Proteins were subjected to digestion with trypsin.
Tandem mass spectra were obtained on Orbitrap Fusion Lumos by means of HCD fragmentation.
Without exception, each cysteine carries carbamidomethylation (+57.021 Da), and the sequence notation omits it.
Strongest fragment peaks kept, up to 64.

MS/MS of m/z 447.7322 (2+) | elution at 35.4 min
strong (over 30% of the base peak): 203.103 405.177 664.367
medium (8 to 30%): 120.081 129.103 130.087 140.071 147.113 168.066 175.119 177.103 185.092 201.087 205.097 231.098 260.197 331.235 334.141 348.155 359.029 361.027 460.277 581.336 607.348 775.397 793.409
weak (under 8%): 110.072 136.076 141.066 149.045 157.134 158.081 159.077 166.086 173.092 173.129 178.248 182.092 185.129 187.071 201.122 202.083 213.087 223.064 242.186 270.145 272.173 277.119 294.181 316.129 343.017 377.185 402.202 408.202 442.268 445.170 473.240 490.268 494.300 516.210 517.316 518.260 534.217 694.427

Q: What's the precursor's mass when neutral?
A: Neutral mass = 2 × (m/z − 1.00728) = 893.450 Da.

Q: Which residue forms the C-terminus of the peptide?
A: K, lysine.

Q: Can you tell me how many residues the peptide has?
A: It has 8 residues.

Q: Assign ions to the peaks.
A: 147.113 = y1 +K; 260.197 = y2 +L; 331.235 = y3 +A; 460.277 = y4 +E; 607.348 = y5 +F; 664.367 = y6 +G; 793.409 = y7 +E; 231.098 = b2 +TE; 129.103 = y1-H2O; 130.087 = y1-NH3; 242.186 = y2-H2O; 442.268 = y4-H2O; 775.397 = y7-H2O; 213.087 = b2-H2O; 203.103 = a2; 157.134 = int AL-CO; 159.077 = int EG-CO; 173.092 = int EA-CO; 177.103 = int GF-CO; 185.129 = int AL; 187.071 = int EG; 201.087 = int EA; 205.097 = int GF; 277.119 = int FE; 316.129 = int EGF-H2O; 334.141 = int EGF; 348.155 = int FEA; 405.177 = int GFEA; 120.081 = Imm-F

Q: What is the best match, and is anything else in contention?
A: TEGFEALK, secure, 99%

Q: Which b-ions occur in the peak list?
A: b2.

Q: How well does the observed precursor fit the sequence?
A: A theoretical m/z of 447.7320 puts the error at +0.4 ppm.

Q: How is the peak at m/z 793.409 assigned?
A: Identity of m/z 793.409: y7 - the last 7 residues (EGFEALK), charge 1+.